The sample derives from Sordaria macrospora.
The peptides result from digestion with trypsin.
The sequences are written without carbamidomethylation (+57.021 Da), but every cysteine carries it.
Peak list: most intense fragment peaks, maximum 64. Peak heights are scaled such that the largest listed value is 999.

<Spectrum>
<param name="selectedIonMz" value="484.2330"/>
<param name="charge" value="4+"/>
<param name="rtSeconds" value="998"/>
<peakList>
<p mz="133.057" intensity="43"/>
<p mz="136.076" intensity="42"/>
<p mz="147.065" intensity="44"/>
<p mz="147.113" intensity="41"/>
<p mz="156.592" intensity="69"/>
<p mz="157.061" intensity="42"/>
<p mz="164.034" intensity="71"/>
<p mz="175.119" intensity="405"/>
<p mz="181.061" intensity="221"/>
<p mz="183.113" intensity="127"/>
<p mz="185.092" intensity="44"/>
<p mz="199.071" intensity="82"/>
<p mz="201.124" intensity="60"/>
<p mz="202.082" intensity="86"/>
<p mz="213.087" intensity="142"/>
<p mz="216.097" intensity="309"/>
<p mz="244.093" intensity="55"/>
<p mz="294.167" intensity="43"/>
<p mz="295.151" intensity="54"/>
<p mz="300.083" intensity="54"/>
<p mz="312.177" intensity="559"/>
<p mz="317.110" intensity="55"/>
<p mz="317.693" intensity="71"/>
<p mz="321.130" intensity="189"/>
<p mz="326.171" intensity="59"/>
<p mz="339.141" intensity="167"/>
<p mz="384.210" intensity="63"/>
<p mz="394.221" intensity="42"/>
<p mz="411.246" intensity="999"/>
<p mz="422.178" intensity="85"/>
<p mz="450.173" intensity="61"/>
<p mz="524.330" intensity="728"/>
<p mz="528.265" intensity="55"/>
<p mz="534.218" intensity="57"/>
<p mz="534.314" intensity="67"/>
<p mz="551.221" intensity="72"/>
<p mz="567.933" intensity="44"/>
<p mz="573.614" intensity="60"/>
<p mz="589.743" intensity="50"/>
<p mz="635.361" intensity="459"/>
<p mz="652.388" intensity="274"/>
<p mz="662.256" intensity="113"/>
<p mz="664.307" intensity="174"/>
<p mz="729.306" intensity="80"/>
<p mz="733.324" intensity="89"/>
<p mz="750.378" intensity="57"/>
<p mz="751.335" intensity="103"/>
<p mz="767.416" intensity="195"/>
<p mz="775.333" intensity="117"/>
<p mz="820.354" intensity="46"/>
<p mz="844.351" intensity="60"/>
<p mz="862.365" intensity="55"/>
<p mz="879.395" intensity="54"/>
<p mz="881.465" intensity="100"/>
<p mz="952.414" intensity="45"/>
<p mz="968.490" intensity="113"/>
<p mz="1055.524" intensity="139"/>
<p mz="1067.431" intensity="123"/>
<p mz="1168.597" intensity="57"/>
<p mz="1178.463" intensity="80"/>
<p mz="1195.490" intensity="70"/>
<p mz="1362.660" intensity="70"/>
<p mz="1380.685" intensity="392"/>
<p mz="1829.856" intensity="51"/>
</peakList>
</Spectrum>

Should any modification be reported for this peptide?
No.

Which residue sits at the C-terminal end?
R, arginine.

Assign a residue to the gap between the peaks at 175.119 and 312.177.
A residue mass of 137.059, that of histidine (H), matches the observed gap of 137.058.

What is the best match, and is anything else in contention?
{"SQSNHPDLSSNDQLVHR": "99%"}

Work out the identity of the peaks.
{"175.119": "y1+", "312.177": "y2+", "156.592": "y2++", "411.246": "y3+", "524.330": "y4+", "652.388": "y5+", "767.416": "y6+", "384.210": "y6++", "881.465": "y7+", "968.490": "y8+", "1055.524": "y9+", "528.265": "y9++", "1168.597": "y10+", "1380.685": "y12+", "573.614": "y15+++", "216.097": "b2+", "879.395": "b8+", "294.167": "y2-H2O+", "295.151": "y2-NH3+", "394.221": "y3-NH3+", "635.361": "y5-NH3+", "1829.856": "y16-NH3+", "199.071": "b2-NH3+", "862.365": "b8-NH3+", "183.113": "LS-H2O internal", "185.092": "PD-CO internal", "201.124": "LS internal", "202.082": "SN internal", "213.087": "PD internal", "244.093": "DQ internal", "317.110": "SND internal", "321.130": "SNH-H2O internal", "326.171": "PDL internal", "339.141": "SNH internal"}

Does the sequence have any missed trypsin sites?
The peptide contains none.